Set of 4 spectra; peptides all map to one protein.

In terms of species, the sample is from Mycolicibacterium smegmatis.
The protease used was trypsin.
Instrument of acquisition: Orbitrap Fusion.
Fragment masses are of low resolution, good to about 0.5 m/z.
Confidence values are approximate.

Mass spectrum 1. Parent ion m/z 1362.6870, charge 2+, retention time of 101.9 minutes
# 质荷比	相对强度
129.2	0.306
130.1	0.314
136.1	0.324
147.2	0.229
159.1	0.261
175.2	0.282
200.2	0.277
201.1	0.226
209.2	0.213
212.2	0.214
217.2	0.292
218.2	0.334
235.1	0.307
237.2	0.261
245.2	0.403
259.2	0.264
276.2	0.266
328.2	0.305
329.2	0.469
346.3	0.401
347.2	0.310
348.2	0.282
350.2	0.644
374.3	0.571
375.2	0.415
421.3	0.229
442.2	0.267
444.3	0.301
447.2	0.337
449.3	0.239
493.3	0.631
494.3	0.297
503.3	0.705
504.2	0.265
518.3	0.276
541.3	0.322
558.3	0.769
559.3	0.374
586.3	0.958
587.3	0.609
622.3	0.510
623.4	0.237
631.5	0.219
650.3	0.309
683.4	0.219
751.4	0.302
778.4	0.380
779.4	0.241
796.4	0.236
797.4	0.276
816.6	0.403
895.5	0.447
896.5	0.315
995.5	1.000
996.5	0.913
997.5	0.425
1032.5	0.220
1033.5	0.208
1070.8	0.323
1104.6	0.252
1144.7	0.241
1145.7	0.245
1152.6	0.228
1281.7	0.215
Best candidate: AYDVHPLVHALLDEGVPFEEFQAK (confidence 99%)
Peak annotations: 129.2 [y1-H2O], 136.1 [imm. Y], 147.2 [y1], 200.2 [y2-H2O], 217.2 [b2-H2O], 218.2 [y2], 235.1 [b2], 328.2 [y3-H2O], 346.3 [y3], 350.2 [b3], 421.3 [a4], 449.3 [b4], 493.3 [y4], 586.3 [b5], 622.3 [y5], 623.4 [y5 isotope], 683.4 [b6], 751.4 [y6], 778.4 [b7-H2O], 779.4 [b7-H2O isotope], 796.4 [b7], 895.5 [b8], 896.5 [b8 isotope], 995.5 [y8], 1032.5 [b9]

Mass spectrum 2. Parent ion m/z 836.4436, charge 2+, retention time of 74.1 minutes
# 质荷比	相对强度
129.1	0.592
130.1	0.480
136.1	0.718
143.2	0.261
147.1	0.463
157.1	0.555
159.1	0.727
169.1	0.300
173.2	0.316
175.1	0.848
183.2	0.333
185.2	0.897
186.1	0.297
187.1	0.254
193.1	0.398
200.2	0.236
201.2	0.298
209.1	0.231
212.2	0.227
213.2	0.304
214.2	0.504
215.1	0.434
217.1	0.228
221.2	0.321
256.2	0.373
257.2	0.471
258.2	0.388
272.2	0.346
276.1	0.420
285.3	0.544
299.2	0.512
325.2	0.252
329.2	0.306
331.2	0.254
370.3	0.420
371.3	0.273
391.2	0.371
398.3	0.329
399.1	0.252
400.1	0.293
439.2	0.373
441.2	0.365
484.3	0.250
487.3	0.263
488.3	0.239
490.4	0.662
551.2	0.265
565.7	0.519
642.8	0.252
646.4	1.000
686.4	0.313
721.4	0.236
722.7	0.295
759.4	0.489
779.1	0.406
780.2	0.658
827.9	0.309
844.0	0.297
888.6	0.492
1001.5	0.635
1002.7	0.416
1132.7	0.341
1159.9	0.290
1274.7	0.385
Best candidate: IAGGVDSAIEIGVVDEK (confidence 99%)
Peak annotations: 129.1 [y1-H2O], 147.1 [y1], 157.1 [a2], 185.2 [b2], 214.2 [a3], 276.1 [y2], 299.2 [b4], 391.2 [y3], 398.3 [b5], 490.4 [y4], 646.4 [y6], 759.4 [y7], 780.2 [y16^2+], 888.6 [y8], 1001.5 [y9], 1274.7 [y12]

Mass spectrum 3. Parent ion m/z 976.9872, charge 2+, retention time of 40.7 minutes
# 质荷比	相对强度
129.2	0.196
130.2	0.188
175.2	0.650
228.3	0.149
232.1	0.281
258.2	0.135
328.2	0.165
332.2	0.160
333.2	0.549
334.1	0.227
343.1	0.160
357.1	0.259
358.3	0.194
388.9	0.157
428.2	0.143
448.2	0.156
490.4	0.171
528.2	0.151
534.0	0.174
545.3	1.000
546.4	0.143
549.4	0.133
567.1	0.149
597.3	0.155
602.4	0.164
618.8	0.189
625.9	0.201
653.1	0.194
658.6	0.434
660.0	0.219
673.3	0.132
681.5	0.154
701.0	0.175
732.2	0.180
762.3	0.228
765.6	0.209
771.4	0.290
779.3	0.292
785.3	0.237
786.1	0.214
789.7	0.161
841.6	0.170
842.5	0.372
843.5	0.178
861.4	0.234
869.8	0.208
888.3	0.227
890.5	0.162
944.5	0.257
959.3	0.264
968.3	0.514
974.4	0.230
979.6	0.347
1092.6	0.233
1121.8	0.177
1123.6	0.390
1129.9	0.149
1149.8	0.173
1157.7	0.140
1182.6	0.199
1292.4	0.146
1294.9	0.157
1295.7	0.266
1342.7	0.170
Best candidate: SKAEAGDSDLHALLPDSAR (confidence 95%)
Peak annotations: 175.2 [y1], 333.2 [y3], 448.2 [y4], 490.4 [y9^2+], 545.3 [y5], 546.4 [y5 isotope], 658.6 [y6], 771.4 [y7], 842.5 [y8], 843.5 [y8 isotope], 861.4 [b9], 968.3 [precursor-H2O^2+], 974.4 [b10], 979.6 [y9], 1092.6 [y10], 1182.6 [b12], 1295.7 [b13]

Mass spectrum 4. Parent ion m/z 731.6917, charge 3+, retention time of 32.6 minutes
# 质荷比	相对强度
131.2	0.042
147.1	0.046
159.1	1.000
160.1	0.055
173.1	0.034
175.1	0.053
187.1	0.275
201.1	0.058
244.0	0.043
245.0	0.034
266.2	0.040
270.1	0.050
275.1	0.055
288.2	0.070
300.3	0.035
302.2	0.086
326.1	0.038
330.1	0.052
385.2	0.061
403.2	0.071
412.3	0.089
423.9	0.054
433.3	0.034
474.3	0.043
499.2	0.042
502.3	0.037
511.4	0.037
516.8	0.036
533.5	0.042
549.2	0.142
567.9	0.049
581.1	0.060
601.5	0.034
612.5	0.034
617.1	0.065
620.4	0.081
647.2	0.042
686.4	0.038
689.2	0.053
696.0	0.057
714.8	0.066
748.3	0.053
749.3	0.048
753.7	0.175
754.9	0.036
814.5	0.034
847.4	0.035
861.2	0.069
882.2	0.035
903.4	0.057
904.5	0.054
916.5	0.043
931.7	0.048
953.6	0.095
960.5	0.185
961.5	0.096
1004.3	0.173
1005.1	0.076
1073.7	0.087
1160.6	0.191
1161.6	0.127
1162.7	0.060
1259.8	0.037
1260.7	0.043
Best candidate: SVTGEDVDMVSLGGPEAHHKK (confidence 99%)
Peak annotations: 147.1 [y1], 159.1 [a2], 187.1 [b2], 270.1 [b3-H2O], 288.2 [b3], 412.3 [y3], 423.9 [y7^2+], 474.3 [b5], 549.2 [y4], 581.1 [y11^2+], 620.4 [y5], 696.0 [y13^2+], 753.7 [y14^2+], 953.6 [y18^2+], 960.5 [y9], 961.5 [y9 isotope], 1004.3 [y19^2+], 1073.7 [y10], 1160.6 [y11], 1161.6 [y11 isotope], 1259.8 [y12]

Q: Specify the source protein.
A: Propionyl-CoA carboxylase beta chain (MSMEG_4329, A0R0B6).

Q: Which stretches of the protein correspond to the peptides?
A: SVTGEDVDMVSLGGPEAHHKK (167-187), SKAEAGDSDLHALLPDSAR (221-239), AYDVHPLVHALLDEGVPFEEFQAK (241-264), IAGGVDSAIEIGVVDEK (429-445).

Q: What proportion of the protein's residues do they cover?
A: Coverage by residue: 81 of 474 (17%).